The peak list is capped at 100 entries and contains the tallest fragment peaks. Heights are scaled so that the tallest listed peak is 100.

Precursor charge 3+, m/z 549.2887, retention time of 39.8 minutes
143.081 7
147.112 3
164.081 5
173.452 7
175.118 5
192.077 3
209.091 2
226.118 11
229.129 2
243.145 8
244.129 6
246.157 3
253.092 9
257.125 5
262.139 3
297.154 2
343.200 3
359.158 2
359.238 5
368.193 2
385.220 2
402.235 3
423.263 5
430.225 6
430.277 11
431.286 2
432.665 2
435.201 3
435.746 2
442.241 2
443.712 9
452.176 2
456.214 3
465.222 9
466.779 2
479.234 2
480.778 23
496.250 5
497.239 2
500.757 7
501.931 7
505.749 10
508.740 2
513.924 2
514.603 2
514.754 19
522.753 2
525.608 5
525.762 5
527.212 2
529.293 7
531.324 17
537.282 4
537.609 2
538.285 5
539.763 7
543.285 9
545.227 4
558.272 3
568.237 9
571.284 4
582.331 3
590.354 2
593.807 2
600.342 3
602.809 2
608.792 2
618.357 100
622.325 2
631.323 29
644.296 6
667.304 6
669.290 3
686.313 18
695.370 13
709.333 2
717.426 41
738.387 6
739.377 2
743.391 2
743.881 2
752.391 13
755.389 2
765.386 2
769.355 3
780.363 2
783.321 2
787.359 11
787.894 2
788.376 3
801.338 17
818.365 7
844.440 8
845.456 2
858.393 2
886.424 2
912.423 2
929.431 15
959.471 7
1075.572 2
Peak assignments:
| m/z | ion |
|---|---|
| 175.118 | y1 |
| 246.157 | y2 |
| 359.238 | y3 |
| 430.277 | y4 |
| 531.324 | y5 |
| 618.357 | y6 |
| 717.426 | y7 |
| 423.263 | y8++ |
| 480.778 | y9++ |
| 1075.572 | y10 |
| 538.285 | y10++ |
| 602.809 | y11++ |
| 631.323 | y12++ |
| 695.370 | y13++ |
| 752.391 | y14++ |
| 501.931 | y14+++ |
| 525.608 | y15+++ |
| 143.081 | b2 |
| 257.125 | b3 |
| 385.220 | b4 |
| 442.241 | b5 |
| 571.284 | b6 |
| 686.313 | b7 |
| 801.338 | b8 |
| 929.431 | b9 |
| 465.222 | b9++ |
| 514.754 | b10++ |
| 558.272 | b11++ |
| 608.792 | b12++ |
| 600.342 | y6-H2O |
| 593.807 | y11-H2O++ |
| 743.391 | y14-H2O++ |
| 743.881 | y14-NH3++ |
| 368.193 | b4-NH3 |
| 669.290 | b7-NH3 |
| 783.321 | b8-H2O |
| 456.214 | b9-H2O++ |
| 505.749 | b10-H2O++ |
| 229.129 | a3 |
| 543.285 | prec-H2O+++ |
| 243.145 | internal NK |
| 244.129 | internal DK |
| 343.200 | internal DKV |
| 359.158 | internal DDK |
Proposed sequence: AANKGEDDKVSTALAR
Certainty: 0.99
Modified residues: none
Precursor error: +0.7 ppm
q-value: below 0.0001
Taxon: Enterocloster citroniae
Measured neutral mass: 1644.844 Da
Residues whose order the peaks leave open: none

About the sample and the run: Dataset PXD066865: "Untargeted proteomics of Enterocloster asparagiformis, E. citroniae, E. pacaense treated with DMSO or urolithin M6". Conditions of this sample: material: cell lysate; treatment: vehicle (DMSO); time: 4 h. Proteins were proteolysed with trypsin. Instrument for these spectra: Orbitrap Fusion.